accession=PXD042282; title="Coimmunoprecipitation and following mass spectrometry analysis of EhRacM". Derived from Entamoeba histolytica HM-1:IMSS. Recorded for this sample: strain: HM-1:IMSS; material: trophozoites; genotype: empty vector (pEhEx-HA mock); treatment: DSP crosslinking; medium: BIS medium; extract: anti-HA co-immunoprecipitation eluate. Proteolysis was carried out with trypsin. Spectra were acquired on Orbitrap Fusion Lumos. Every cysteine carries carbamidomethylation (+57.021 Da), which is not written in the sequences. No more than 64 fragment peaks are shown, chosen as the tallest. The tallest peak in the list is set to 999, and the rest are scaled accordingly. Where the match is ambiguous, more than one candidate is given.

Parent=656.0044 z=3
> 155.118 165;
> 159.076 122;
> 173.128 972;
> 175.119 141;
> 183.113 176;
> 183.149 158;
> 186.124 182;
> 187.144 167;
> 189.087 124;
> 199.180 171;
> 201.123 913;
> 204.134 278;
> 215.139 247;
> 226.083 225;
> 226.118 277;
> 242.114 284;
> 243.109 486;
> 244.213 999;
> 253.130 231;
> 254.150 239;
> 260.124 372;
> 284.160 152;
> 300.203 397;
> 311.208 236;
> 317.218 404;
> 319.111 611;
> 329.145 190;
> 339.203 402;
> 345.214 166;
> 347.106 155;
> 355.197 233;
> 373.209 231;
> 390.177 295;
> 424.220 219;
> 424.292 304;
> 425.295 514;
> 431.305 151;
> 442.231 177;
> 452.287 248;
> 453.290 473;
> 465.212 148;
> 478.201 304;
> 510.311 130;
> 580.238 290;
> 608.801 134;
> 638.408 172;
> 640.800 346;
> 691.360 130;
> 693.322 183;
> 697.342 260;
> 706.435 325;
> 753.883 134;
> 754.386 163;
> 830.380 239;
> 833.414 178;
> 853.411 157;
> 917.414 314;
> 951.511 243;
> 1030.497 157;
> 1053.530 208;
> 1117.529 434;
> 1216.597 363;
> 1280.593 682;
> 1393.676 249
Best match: ISTGTLIYSLSHIDM[Oxidation]NGK
Match confidence: 99%
Formula: C85H140N22O29S; Monoisotopic mass: 1964.9877 Da; Matched intensity: 44%; Bonds covered: 12 of 17; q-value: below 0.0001; From protein: START domain-containing protein (EHI_178560, C4LUS2); Measured neutral mass: 1964.991 Da; Order not fixed by the main ion series: I1-S2, T3-T5, M15-N16, G17-K18
Fragment ions:
| m/z | ion |
|---|---|
| 173.128 | a2+ |
| 183.113 | b2-H2O+ |
| 186.124 | y2-H2O+ |
| 201.123 | b2+ |
| 204.134 | y2+ |
| 242.114 | int TGT-H2O |
| 260.124 | int TGT |
| 284.160 | b3-H2O+ |
| 373.209 | int TGTL |
| 442.231 | b5-H2O+ |
| 465.212 | y4+ |
| 580.238 | y5+ |
| 608.801 | y11-CH4SO++ |
| 640.800 | y11++ |
| 693.322 | y6+ |
| 697.342 | y12++ |
| 753.883 | y13++ |
| 754.386 | y13++ 13C |
| 830.380 | y7+ |
| 853.411 | y8-CH4SO+ |
| 917.414 | y8+ |
| 1030.497 | y9+ |
| 1053.530 | y10-CH4SO+ |
| 1117.529 | y10+ |
| 1216.597 | y11-CH4SO+ |
| 1280.593 | y11+ |
| 1393.676 | y12+ |